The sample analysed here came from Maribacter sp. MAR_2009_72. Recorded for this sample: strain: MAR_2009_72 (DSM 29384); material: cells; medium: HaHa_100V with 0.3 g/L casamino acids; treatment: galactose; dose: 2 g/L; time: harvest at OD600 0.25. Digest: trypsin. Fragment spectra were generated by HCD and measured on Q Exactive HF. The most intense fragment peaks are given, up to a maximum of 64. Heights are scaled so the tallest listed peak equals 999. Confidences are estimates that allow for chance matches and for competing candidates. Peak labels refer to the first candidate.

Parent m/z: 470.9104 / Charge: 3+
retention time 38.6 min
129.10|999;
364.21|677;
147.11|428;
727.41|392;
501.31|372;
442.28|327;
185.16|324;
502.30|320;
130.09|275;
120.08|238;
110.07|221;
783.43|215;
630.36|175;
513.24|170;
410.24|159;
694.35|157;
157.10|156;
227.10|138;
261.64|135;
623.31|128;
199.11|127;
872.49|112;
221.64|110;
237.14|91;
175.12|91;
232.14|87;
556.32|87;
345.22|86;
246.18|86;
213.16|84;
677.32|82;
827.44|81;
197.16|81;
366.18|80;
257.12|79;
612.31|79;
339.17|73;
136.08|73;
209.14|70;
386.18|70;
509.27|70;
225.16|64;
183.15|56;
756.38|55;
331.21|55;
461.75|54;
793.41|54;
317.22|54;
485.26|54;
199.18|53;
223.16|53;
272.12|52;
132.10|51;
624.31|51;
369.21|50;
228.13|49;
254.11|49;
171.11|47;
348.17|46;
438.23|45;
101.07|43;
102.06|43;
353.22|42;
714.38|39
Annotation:
175.12: y1
232.14: y2
345.22: y3
442.28: y4
221.64: y4++
556.32: y5
237.14: b2
366.18: b3
513.24: b4
257.12: b4++
612.31: b5
348.17: b3-H2O
209.14: a2
101.07: Imm-Q
102.06: Imm-E
110.07: Imm-H
120.08: Imm-F
Rank 1: HVEFVDQNPIGR (confidence 99%)
Explained intensity: 22%; Precursor neutral mass: 1409.709 Da; Stretches of unproven order: H1-V2, D6-Q7